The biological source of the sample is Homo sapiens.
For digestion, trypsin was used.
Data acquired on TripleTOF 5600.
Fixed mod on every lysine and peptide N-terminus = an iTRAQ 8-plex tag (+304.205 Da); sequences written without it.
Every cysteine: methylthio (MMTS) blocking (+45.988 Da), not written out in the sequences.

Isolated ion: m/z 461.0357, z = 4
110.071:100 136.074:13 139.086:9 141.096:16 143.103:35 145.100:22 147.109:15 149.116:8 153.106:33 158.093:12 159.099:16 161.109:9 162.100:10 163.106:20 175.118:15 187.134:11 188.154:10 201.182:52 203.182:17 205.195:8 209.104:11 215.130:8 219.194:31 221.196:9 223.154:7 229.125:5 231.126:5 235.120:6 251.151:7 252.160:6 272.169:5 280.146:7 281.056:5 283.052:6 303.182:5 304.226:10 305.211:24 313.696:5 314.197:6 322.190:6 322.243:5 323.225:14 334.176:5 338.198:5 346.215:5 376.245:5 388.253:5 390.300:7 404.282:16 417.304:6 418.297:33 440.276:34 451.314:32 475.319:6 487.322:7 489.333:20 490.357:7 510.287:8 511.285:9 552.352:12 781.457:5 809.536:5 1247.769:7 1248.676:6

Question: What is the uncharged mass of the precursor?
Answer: 1840.114 Da; that is (m/z − 1.00728) times 4.

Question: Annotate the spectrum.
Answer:
immonium H	110.07
tag ion	305.21
b3²⁺	313.70
a1	390.30
b1	418.30
y1	451.31
b2	489.33
y2	552.35
y4	781.46

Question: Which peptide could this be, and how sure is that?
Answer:
  LAHALLHTQTK | 98%

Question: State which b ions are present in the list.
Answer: b1, b2 and b3.

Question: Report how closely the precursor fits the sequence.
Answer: Since the calculated m/z is 461.0359, the error works out to -0.4 ppm.